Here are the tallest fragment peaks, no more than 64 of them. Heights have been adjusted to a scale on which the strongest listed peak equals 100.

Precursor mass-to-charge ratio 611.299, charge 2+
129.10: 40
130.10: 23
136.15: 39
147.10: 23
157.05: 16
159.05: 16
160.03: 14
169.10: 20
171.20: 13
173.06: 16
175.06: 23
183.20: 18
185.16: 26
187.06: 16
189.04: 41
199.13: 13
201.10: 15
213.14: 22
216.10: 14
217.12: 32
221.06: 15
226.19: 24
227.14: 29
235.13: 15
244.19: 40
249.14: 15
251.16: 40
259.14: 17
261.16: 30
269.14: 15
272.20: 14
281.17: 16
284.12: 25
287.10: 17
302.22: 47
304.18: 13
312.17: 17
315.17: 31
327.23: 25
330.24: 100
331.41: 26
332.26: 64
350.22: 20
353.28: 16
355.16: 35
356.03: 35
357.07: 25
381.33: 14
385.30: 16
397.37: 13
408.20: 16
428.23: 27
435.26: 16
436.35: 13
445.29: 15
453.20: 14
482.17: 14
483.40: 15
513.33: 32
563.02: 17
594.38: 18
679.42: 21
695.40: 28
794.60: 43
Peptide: S(ph)FLVSYIANK
Conf.: 99%
Molecular formula: C54H85N12O18P
Bonds covered: 7 of 9
Protein: Glutamine--tRNA ligase (Qars1, Q8BML9)
Protein positions: 70-79
Precursor neutral mass: 1220.583 Da
Order not fixed by the main ion series: S1-F2, S5-Y6
Peak assignments: [(330.24, "b3-H3PO4"), (332.26, "y3"), (794.60, "y7"), (129.10, "y1-H2O"), (136.15, "Y immonium"), (217.12, "b2-H3PO4"), (315.17, "b2"), (261.16, "y2"), (695.40, "y6"), (428.23, "b3"), (147.10, "y1"), (679.42, "b6-H3PO4"), (287.10, "a2"), (445.29, "y4")]

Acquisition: The sample is from Mus musculus. Data were collected on Orbitrap Fusion Lumos. Fragments were measured at unit resolution, so match them within 0.5 m/z.